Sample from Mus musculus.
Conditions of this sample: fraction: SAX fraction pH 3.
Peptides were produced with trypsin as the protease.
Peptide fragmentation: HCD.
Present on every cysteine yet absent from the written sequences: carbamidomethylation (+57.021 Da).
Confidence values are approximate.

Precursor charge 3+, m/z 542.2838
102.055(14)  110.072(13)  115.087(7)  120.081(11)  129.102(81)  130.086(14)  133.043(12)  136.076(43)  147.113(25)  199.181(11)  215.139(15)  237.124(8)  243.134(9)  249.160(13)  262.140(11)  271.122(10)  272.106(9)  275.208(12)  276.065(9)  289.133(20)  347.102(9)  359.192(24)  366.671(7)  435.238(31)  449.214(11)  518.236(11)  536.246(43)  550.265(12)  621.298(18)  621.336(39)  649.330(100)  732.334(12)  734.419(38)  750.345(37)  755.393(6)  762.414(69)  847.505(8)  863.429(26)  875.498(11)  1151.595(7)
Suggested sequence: RYESLLLEADCKK
Assignment confidence: confident
Error: +0.3 ppm | Bond coverage: 10 of 12 | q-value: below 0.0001 | Source protein: Fucose mutarotase (Fuom, Q8R2K1) | Protein positions: 97-109 | Protein's organism: Mus musculus | Precursor neutral mass: 1623.830 Da
Labelled peaks:
102.06,Imm-E
129.10,y1-H2O
130.09,y1-NH3
133.04,Imm-C(cam)
136.08,Imm-Y
147.11,y1
215.14,LE-CO internal
243.13,LE internal
275.21,y2
276.07,DC internal
289.13,CK internal
347.10,ADC internal
366.67,y6-H2O²⁺
435.24,y3
449.21,b3
518.24,b4-H2O
536.25,b4
550.27,y4
621.30,y5
621.34,a5
649.33,b5
732.33,y6-H2O
734.42,a6
750.35,y6
762.41,b6
847.51,a7
863.43,y7
875.50,b7